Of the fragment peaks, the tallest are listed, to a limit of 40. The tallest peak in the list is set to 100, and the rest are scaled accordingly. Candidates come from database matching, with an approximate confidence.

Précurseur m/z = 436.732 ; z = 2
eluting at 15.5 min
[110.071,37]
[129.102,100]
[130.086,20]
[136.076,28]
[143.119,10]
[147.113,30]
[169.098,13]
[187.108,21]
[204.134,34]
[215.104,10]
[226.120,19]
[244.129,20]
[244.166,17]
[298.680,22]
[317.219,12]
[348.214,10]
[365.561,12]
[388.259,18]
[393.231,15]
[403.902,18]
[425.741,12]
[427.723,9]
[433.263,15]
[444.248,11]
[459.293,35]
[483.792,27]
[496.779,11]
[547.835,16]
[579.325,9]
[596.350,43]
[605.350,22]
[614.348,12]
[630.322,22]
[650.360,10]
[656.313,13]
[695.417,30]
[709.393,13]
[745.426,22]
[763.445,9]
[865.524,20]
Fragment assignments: 129.102 [y1-H2O+], 130.086 [y1-NH3+], 136.076 [imm Y], 147.113 [y1+], 427.723 [precursor-H2O++], 709.393 [y6+]
Peptide: YGYITQK
Confidence: 90%
Close rivals: none
Modifications: none; Molecular formula: C41H61N9O12; Monoisotopic mass: 871.4440 Da; Matched intensity: 24%; Organism: Cellulophaga lytica
Likely also present: VDKTGIVHAAIGK (3+, m/z 436.93): 204.134 [y2+], 215.104 [b2+], 317.219 [y3+], 388.259 [y4+], 444.248 [b4+], 459.293 [y5+], 596.350 [y6+], 614.348 [b6+], 695.417 [y7+], 865.524 [y9+]

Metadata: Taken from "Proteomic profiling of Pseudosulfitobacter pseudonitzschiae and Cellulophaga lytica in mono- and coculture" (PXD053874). Species listed for the study: Cellulophaga lytica and Pseudosulfitobacter pseudonitzschiae. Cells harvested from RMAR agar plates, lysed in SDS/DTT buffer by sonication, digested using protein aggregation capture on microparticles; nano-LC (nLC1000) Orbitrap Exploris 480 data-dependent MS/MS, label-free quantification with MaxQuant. The sample: material: cells from agar colonies; medium: RMAR agar (1.2% agar). Digestion of the proteins employed trypsin. Fragmentation was carried out by HCD, with Orbitrap Exploris 480 as the instrument.